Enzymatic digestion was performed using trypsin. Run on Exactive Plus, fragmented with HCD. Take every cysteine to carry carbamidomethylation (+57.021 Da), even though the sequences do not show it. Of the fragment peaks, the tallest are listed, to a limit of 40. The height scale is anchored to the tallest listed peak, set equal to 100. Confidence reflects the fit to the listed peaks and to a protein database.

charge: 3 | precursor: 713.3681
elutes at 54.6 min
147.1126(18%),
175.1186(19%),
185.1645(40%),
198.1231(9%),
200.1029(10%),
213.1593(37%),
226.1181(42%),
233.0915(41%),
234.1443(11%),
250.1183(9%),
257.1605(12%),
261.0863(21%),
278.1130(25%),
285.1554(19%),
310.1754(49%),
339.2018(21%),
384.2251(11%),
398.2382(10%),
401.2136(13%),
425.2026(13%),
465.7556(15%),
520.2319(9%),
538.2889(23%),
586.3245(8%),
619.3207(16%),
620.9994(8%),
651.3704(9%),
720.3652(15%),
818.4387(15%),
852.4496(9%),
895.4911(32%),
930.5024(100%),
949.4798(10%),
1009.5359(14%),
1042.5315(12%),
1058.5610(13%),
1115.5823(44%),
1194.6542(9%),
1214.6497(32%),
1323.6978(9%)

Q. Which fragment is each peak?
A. 147.11 (y1) | 250.12 (a2) | 261.09 (b2-NH3) | 278.11 (b2) | 310.18 (y2) | 339.20 (internal-PQL) | 425.20 (y3) | 538.29 (y4) | 586.32 (internal-PFILD) | 621.00 (y16³⁺) | 651.37 (y5) | 818.44 (y14²⁺) | 895.49 (y7) | 1009.54 (y8) | 1194.65 (y10) | 1323.70 (y11)

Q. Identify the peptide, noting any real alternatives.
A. YNPQLAQEGKNPFILDYK
Match confidence: 99%
Probably mixed in: VIVGGAPITPEFAR/2 at m/z 713.91, with 175.12 (y1) | 213.16 (b2) | 619.32 (y5) | 720.37 (y6) | 930.50 (y8) | 1058.56 (y10) | 1115.58 (y11) | 1214.65 (y12)